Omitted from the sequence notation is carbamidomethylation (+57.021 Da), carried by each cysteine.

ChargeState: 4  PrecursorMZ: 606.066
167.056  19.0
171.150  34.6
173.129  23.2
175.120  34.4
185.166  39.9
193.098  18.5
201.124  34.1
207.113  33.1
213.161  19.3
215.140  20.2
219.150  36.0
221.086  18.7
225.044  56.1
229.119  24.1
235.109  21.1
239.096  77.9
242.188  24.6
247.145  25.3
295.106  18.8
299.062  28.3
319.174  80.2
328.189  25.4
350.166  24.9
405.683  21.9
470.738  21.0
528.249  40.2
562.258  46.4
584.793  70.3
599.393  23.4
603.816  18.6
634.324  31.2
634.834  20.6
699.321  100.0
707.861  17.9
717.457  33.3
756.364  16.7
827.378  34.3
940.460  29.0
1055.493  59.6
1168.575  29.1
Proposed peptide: LKVAGYSNSSFVIDLQHQDGSR (90%)
Intensity explained: 68%; Backbone bonds with an ion: 11 of 21; Protein match: S-layer protein (KsCSTR_09970, A0A6G7GLF5); Organism: Kuenenia stuttgartiensis; Measured neutral mass: 2420.235 Da; Residues whose order the peaks leave open: L1-K2, V3-S10, Q18-D19, G20-S21
Fragment matches:
- y(6), 699.32
- y(3), 319.17
- y(10)++, 584.79
- y(9), 1055.49
- y(5), 562.26
- y(9)++, 528.25
- int. VI-CO, 185.17
- int. FV-CO, 219.15
- y(1), 175.12
- y(7), 827.38
- int. ID-CO, 201.12
- int. SF-CO, 207.11
- y(11)++, 634.32
- y(10), 1168.58
- y(8), 940.46
- int. VID, 328.19
- int. FV, 247.15
- y(6)++, 350.17
- b(2), 242.19
- int. ID, 229.12
- y(7)-NH3++, 405.68
- int. SF, 235.11
- y(8)++, 470.74
- int. VI, 213.16
- y(12)++, 707.86

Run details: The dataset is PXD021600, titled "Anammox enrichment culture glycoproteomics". The study's record names Candidatus Kuenenia stuttgartensis and Candidatus Brocadia sapporoensis. Recorded for this sample: material: enrichment culture biomass. The enzyme used for digestion was trypsin. The fragmentation method was HCD, and the measurements were made on Q Exactive.